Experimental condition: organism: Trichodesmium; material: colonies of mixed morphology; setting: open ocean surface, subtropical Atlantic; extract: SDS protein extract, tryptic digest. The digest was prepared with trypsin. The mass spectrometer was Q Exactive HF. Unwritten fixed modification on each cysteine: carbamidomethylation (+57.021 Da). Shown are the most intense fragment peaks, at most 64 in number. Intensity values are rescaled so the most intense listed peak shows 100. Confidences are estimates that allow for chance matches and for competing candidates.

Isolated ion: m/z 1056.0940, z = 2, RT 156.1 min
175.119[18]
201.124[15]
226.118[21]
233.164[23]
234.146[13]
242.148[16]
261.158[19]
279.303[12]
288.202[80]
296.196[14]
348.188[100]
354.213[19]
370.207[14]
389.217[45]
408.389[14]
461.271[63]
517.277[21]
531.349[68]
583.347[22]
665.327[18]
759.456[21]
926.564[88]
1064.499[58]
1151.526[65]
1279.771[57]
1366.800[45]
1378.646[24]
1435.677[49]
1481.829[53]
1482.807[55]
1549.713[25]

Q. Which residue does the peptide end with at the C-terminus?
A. Lysine (K)

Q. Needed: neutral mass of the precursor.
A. Result 2110.173 Da; calc: (m/z − 1.00728) × 2.

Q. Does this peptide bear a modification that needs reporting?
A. No, none.

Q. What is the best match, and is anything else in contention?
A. FLQGAIDSPQKPLAAIIGGSK
Match probability: 0.99

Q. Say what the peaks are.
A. y4+ = 348.19; y10+ = 926.56; y5+ = 461.27; y13+ = 1279.77; y15+ = 1481.83; b3+ = 389.22; y14+ = 1366.80; a2+ = 233.16; y12-NH3++ = 583.35; int. PQ = 226.12; b5+ = 517.28; int. PQK = 354.21; b2+ = 261.16; int. LQ = 242.15; int. LQGA = 370.21; y2+ = 234.15

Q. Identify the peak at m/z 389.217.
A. m/z 389.217, ion b3+, the first 3 residues (FLQ), charge 1+.

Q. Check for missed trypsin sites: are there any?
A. There are none.

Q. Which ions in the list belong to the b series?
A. b2, b3 and b5.

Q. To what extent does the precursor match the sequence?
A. From the calculated m/z, 1056.0966, an error of -2.5 ppm follows.